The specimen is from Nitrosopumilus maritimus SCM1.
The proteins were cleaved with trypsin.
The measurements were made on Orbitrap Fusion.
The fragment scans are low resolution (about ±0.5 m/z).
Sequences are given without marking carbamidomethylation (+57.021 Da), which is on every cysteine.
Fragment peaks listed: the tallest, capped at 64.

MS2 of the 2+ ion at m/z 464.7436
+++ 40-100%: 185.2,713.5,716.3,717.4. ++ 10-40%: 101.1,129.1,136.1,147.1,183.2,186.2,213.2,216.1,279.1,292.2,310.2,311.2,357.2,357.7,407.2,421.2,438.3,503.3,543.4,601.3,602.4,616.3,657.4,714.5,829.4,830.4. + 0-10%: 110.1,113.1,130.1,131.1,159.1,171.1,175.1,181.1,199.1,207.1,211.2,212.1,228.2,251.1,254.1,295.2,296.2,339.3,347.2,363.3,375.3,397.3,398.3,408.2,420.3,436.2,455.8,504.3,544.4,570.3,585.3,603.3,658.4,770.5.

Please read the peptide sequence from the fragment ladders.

At charge 2+, a precursor m/z of 464.7436 gives a neutral mass of 927.473 Da.

y ladder as read from the C-terminus, with water plus a proton (19.018) as the base:
y1 147.1: +128.1 = K/Q
y2 310.2: +163.1 = Y
y3 438.3: +128.1 = K/Q
y4 601.3: +163.0 = Y
y5 716.3: +115.0 = D
y6 829.4: +113.1 = L/I
Intact peptide (MH+) less the final y ion: 99.1 = V

Match: VIDYQYK, calculated mass 927.470 Da. Note that the steps do not separate L from I or K from Q.

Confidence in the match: 99%
Interpreted peaks:
- y1+, 147.1
- y2+, 310.2
- y3+, 438.3
- y4+, 601.3
- y5+, 716.3
- y6+, 829.4
- b2+, 213.2
- y1-H2O+, 129.1
- y2-H2O+, 292.2
- y3-H2O+, 420.3
- y3-NH3+, 421.2
- a2+, 185.2
- prec-H2O++, 455.8
- immonium Y, 136.1
- y4+ iso1, 602.4
- y5+ iso1, 717.4
- y6+ iso1, 830.4